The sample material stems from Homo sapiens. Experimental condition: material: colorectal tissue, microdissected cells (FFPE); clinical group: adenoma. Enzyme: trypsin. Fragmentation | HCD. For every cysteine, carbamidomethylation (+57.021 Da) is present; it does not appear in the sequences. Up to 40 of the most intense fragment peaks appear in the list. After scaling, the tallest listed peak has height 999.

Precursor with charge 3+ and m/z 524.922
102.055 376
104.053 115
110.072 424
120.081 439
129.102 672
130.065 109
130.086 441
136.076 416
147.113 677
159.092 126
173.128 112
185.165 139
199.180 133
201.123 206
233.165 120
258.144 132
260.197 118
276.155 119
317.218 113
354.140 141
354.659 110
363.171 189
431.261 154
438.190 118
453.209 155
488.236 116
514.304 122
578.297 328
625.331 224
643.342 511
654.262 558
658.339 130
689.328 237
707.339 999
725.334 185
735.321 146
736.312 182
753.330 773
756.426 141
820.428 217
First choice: NWHTDVIEM(+15.99)NGIK
Certainty: very strong
Other candidates: nothing close
Modified residues: oxidation on M9
Theoretical neutral mass: 1571.7402 Da
Protein match: Active breakpoint cluster region-related protein (ABR, Q12979)
Observed mass: 1571.744 Da
Marked peaks:
102.055,immonium E
104.053,immonium M
110.072,immonium H
129.102,y1-H2O
130.086,y1-NH3
147.113,y1
159.092,immonium W
260.197,y2
317.218,y3
354.140,int HTD
431.261,y4
438.190,b3
453.209,int HTDV
578.297,y5
643.342,y6-CH4SO
654.262,b5
689.328,y6-H2O
707.339,y6
725.334,a6
735.321,b6-H2O
736.312,b6-NH3
753.330,b6
756.426,y7-CH4SO
820.428,y7